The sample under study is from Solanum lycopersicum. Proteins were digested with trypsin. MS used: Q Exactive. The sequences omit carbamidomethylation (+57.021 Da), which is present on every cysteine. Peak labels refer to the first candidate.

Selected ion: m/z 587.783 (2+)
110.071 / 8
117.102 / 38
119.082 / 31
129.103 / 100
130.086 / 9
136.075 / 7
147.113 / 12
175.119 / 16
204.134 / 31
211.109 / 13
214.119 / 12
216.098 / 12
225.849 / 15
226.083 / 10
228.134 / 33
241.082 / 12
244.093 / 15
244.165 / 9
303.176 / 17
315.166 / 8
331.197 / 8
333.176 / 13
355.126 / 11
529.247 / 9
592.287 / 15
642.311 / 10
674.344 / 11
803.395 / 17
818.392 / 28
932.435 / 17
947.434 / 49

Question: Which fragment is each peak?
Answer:
mz,ion
147.113,y1+
204.134,y2+
333.176,y3+
818.392,y7+
947.434,y8+
228.134,b2+
129.103,y1-H2O+
130.086,y1-NH3+
315.166,y3-H2O+
529.247,y9-H2O++
211.109,b2-NH3+

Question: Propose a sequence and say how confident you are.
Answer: VQEENELEGK (prob. 0.99)

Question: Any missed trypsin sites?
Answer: No missed sites.

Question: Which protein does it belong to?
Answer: ubiquitinyl hydrolase 1 (LOC101265818, A0A3Q7G3Q5), residues 445 to 454.